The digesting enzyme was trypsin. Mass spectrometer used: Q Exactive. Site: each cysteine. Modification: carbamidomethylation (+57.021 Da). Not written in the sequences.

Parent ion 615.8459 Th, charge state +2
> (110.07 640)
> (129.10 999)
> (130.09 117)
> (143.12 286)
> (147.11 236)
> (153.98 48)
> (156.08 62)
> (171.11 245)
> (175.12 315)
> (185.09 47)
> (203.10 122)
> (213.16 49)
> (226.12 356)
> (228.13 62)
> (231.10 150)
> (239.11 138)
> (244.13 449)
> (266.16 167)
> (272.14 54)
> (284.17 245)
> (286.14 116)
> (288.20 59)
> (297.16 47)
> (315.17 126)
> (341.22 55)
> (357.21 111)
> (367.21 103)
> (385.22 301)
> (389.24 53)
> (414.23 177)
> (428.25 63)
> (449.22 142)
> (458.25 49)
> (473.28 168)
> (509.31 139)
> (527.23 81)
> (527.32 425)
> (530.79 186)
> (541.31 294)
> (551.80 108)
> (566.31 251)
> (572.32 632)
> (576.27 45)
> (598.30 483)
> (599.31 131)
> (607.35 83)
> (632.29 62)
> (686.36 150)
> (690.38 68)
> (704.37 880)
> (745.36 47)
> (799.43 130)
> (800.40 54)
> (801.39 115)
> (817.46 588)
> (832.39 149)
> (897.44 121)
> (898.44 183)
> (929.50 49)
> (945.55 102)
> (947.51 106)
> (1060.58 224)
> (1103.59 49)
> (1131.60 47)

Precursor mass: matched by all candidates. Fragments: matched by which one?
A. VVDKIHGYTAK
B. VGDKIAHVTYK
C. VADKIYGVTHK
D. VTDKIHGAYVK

C fits best.

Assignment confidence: secure, 99%
Assignments: y1 (147.11) | y2 (284.17) | y3 (385.22) | y5 (541.31) | y6 (704.37) | y7 (817.46) | y8 (945.55) | y8++ (473.28) | y9 (1060.58) | y9++ (530.79) | y10++ (566.31) | b2 (171.11) | b3 (286.14) | b4 (414.23) | b5 (527.32) | b6 (690.38) | b9 (947.51) | y1-H2O (129.10) | y1-NH3 (130.09) | y2-H2O (266.16) | y3-H2O (367.21) | y6-H2O (686.36) | b5-H2O (509.31) | a2 (143.12) | TH internal (239.11) | DK internal (244.13) | ADK internal (315.17) | DKI internal (357.21) | ADKI internal (428.25) | imm. H (110.07)